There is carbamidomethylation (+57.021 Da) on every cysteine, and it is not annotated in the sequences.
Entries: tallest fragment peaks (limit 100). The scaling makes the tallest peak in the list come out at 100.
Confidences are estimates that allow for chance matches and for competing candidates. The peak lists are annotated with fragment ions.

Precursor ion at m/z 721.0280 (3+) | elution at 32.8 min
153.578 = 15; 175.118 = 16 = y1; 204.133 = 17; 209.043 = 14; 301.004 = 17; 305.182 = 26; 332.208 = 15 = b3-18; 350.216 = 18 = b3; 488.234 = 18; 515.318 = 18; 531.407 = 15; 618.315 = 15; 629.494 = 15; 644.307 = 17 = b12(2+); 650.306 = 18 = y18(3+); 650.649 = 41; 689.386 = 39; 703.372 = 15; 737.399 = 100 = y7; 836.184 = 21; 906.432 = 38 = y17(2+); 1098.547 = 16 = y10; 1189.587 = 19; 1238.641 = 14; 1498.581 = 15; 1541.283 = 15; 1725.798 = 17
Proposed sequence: LVHGGSEVFHSHHPHGGTIR
Match confidence: fairly confident, 90%
Formula: C95H141N33O26
Calculated monoisotopic mass: 2160.0726 Da
Mass error: -4.8 ppm
Share of listed intensity explained: 39%
Backbone bonds with an ion: 6 of 19
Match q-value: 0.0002
Neutral mass: 2160.062 Da
Order taken from the database: L1-V2, G4-H10, S11-H12, P14-I19

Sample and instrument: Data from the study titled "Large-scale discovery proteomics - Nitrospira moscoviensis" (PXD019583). Biological source: Nitrospira moscoviensis. Sample conditions: run type: fraction series; strain: M-1; genome: NZ_CP011801.1; material: cells; medium: NOB mineral salts medium with nitrite; setting: membrane bioreactor, steady state; extract: soluble protein fraction, high pH reversed-phase fractionated; fraction: high pH fraction 6. Proteins were subjected to digestion with trypsin. The peptides were measured on Q Exactive.